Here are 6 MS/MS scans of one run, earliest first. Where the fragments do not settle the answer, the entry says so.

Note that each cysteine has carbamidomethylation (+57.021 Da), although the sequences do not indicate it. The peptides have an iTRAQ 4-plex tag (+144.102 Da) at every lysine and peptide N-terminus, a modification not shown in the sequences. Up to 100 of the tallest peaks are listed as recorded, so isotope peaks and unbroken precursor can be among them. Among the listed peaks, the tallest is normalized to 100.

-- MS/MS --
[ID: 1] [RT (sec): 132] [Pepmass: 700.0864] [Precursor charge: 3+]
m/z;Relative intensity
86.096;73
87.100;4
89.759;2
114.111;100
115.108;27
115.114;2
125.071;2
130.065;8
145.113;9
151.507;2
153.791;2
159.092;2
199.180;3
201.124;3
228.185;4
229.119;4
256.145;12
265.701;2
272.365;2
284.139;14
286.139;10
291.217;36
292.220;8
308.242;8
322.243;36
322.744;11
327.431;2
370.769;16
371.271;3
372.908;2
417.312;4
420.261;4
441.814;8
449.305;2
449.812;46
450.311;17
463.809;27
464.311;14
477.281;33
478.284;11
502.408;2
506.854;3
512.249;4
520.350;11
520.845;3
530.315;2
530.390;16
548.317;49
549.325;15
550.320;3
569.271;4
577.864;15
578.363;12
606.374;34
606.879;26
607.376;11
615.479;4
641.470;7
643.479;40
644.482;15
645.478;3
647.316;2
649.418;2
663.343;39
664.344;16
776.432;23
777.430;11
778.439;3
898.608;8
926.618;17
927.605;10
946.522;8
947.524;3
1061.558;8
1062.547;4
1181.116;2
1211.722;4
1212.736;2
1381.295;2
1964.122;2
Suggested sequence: no reliable match

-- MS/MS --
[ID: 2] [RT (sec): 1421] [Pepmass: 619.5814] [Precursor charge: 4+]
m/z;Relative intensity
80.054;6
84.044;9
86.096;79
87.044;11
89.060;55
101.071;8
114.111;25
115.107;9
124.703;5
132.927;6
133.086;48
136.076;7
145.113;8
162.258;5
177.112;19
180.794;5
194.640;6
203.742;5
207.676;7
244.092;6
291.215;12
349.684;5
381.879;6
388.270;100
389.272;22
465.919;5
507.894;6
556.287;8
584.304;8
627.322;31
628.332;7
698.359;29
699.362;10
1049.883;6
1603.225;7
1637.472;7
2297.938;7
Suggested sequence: PEGQAALDQLYSQLSNLDPK
Chance of being right: 90%
Other candidates: none
Modifications: only the fixed ones
Theoretical neutral mass: 2474.2897 Da
Precursor mass error: +2.8 ppm
Explained intensity: 60%
Explained peaks:
imm E-18 84.044
imm L/I 86.096
imm Q 101.071
reporter 114.111
reporter 115.107
imm Y 136.076
y2^2 194.640
internal DQ 244.092
y1 291.215
y2 388.270
y2 M+1 389.272
b4 556.287
b5 627.322
b6 698.359
b6 M+1 699.362

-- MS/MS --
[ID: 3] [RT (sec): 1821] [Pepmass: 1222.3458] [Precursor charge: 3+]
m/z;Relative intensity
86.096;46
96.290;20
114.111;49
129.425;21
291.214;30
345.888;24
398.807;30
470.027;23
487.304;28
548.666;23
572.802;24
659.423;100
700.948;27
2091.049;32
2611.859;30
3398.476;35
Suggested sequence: TQLPSGSELSLYDIAPVTPGVAVDLSHIPTAVK as its M+1 isotope
Chance of being right: 60%
Other candidates: none
Explained peaks:
imm L/I 86.096
reporter 114.111
y1 291.214
b3 487.304
y5 659.423

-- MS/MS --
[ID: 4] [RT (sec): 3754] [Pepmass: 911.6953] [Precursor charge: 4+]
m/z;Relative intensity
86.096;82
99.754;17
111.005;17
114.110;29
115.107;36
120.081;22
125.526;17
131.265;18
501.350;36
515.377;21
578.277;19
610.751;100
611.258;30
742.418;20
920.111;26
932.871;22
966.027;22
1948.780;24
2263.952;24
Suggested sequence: MYHDDDLADLVFPSSATADTSIFAGQNDPLK as its M+1 isotope
Chance of being right: 55%
Other candidates: none
Explained peaks:
imm L/I 86.096
reporter 114.110
reporter 115.107
imm F 120.081
y3 501.350
b9^2 610.751
b9^2 M+1 611.258

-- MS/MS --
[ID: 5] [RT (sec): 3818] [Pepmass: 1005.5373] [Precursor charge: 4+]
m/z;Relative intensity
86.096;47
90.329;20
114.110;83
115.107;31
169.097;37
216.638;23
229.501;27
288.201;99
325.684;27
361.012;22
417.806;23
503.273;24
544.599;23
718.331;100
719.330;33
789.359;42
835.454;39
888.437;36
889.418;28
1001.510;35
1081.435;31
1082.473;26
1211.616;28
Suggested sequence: RVEFVTFAPAPPAQSPEEPVGAPAVQSILVAGEEDIR as its M+1 isotope
Chance of being right: 60%
Other candidates: none
Explained peaks:
imm L/I 86.096
reporter 114.110
reporter 115.107
internal AP 169.097
y2 288.201
b7-18^2 503.273
y6 718.331
y6 M+1 719.330
y7 789.359
y8 888.437
y9 1001.510
b22^2 1211.616

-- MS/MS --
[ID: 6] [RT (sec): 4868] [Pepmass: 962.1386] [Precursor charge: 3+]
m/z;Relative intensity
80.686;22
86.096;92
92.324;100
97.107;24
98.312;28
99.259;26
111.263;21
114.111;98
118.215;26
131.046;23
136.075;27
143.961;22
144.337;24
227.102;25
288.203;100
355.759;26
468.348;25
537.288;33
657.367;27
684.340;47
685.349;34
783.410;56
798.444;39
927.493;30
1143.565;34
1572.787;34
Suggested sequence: SAAASGWDFSSRWMDNPQQLNTLR as its M+2 isotope
Chance of being right: 50%
Other candidates: none
Explained peaks:
imm L/I 86.096
reporter 114.111
y2 288.203
b12^2 684.340

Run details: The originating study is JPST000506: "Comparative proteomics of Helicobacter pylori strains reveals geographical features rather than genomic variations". Conditions of this sample: organism: Helicobacter pylori. Protease used: trypsin.